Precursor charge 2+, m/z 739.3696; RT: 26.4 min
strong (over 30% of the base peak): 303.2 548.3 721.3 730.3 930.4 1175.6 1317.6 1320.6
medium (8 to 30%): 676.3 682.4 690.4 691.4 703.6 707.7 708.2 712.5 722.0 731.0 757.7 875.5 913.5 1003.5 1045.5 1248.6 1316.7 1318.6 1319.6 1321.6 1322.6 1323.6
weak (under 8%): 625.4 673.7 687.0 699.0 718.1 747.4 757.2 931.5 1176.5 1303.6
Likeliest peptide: (tmtpro)-GADQAGAQGDGAR, almost certain
Formula: C52[13C]7H97N19[15N]2O23; Calculated mass: 1476.7242 Da; Error: +0.3 ppm; Matched intensity: 44%; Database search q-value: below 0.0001; Species: Streptomyces formicae
Interpreted peaks:
ion	m/z
b_10	1175.6
b_3	548.3
y_10	930.4
precursor-H2O²⁺	730.3
y_3	303.2
b_4	676.3
b_8	1003.5
y_10-NH3	913.5
b_7	875.5
y_11	1045.5
b_5	747.4
b_12	1303.6
y_10 iso1	931.5
b_10 iso1	1176.5

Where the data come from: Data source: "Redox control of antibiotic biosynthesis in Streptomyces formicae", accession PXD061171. organism=Streptomyces formicae. Conditions of this sample: material: whole-cell biomass; medium: SFM agar; time: 5 days growth. The protein sample was treated with trypsin for digestion. Instrument: Orbitrap Eclipse (fragmentation by CID). Expect fragment mass errors of up to 0.5 m/z.